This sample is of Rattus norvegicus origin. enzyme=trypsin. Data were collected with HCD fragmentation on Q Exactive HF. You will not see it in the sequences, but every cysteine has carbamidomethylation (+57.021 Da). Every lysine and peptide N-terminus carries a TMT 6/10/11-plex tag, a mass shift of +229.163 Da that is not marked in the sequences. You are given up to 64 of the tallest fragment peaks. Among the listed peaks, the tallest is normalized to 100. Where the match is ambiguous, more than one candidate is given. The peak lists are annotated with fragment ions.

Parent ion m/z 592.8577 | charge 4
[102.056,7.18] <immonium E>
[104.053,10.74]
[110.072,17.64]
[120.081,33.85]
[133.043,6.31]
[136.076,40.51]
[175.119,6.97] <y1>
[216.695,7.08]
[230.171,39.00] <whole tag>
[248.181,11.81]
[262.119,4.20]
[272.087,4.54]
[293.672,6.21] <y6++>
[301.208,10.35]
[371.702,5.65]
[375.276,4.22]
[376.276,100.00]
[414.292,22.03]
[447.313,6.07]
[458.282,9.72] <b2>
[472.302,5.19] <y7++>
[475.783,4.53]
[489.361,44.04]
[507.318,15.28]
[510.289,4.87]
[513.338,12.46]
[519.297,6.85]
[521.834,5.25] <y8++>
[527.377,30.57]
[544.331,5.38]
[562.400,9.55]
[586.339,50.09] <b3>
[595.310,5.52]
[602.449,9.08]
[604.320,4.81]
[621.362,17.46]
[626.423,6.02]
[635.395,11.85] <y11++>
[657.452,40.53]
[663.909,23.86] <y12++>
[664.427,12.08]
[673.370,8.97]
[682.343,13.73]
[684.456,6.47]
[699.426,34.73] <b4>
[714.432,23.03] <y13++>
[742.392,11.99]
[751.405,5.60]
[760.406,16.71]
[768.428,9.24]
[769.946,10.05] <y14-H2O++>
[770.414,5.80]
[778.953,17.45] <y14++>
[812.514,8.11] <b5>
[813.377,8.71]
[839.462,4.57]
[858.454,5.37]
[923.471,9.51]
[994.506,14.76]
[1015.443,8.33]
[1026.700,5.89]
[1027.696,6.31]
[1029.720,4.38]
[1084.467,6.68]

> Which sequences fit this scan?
{"EVQILETGGGLVKPGGSLR": "high"}
Likely co-fragmented peptide: MYASMSDCLIK/3 at m/z 592.98, with y1 376.276, y2 489.361, b3 595.310, y3 602.449, b4 682.343, b7 1015.443